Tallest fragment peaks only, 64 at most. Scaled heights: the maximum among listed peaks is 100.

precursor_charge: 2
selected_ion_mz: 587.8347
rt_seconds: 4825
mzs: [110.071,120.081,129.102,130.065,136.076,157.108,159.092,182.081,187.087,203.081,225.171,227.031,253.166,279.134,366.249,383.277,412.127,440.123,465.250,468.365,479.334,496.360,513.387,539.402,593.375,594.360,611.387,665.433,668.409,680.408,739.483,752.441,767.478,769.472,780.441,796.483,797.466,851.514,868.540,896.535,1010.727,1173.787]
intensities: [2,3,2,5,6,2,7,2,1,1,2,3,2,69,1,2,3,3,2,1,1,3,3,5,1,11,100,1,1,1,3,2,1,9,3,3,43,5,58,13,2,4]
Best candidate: RLILDWVPY
Probability correct: 0.99
Calculated mass: 1173.6546 Da
Mass error: +0.2 ppm
Matched intensity: 85%
Bonds covered: 6 of 8
Protein match: Cytochrome b-c1 complex subunit 10 (UQCR11, O14957)
Residues: 39-47
Organism: Homo sapiens
Fragment assignments: 136.076 immonium Y; 159.092 immonium W; 182.081 y1; 253.166 b2-NH3; 279.134 y2; 366.249 b3-NH3; 383.277 b3; 468.365 a4; 479.334 b4-NH3; 496.360 b4; 593.375 b5-H2O; 594.360 b5-NH3; 611.387 b5; 769.472 a6; 780.441 b6-NH3; 797.466 b6; 868.540 a7; 896.535 b7

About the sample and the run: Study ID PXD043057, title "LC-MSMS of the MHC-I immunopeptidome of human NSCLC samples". Sample organism: Homo sapiens. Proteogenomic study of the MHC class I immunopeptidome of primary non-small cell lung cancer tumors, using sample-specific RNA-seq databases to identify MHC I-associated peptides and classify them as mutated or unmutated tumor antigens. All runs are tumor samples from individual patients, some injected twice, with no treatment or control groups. Conditions of this sample: material: lung tumor tissue; clinical group: non-small cell lung carcinoma; extract: MHC class I immunoprecipitation (W6/32), eluted peptides. The peptides were not produced by a protease digestion step. Data were collected on orbitrap.